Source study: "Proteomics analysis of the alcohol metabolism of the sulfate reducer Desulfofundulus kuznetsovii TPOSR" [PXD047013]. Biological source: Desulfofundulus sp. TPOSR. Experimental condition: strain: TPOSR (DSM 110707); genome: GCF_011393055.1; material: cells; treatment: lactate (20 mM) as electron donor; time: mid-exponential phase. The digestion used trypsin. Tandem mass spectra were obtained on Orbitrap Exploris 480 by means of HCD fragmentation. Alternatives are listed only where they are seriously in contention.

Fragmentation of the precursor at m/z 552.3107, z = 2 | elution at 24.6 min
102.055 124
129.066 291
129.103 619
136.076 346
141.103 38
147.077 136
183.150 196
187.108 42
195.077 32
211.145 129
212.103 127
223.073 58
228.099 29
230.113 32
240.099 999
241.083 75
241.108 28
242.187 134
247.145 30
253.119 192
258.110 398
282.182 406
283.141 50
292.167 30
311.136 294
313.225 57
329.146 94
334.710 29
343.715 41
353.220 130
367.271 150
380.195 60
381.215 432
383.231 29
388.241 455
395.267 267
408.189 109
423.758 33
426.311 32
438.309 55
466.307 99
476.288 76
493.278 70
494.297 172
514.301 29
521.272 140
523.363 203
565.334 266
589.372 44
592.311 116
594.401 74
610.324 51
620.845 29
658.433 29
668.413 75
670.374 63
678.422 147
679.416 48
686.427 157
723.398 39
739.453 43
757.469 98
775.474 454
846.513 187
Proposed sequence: EQAPLAIKYA
Reliability: 99%
Mods: none
Elemental formula: C51H82N12O15
Bond coverage: 7 of 9
Source protein: 3-isopropylmalate dehydratase small subunit (leuD, A0A1M6IT39)
Protein positions: 69-78
Observed mass: 1102.607 Da
Residues whose order the peaks leave open: E1-Q2, Y9-A10
Assigned peaks:
253.119: y2
381.215: y3
494.297: y4
565.334: y5
678.422: y6
775.474: y7
388.241: y7^2
846.513: y8
423.758: y8^2
258.110: b2
329.146: b3
610.324: b6
723.398: b7
476.288: y4-H2O
240.099: b2-H2O
241.083: b2-NH3
311.136: b3-H2O
408.189: b4-H2O
521.272: b5-H2O
592.311: b6-H2O
102.055: a1
230.113: a2
183.150: internal PL-CO
211.145: internal PL
242.187: internal IK
282.182: internal APL
292.167: internal KY
313.225: internal AIK
353.220: internal APLA
395.267: internal PLAI
426.311: internal LAIK
523.363: internal PLAIK
686.427: internal PLAIKY
136.076: immonium Y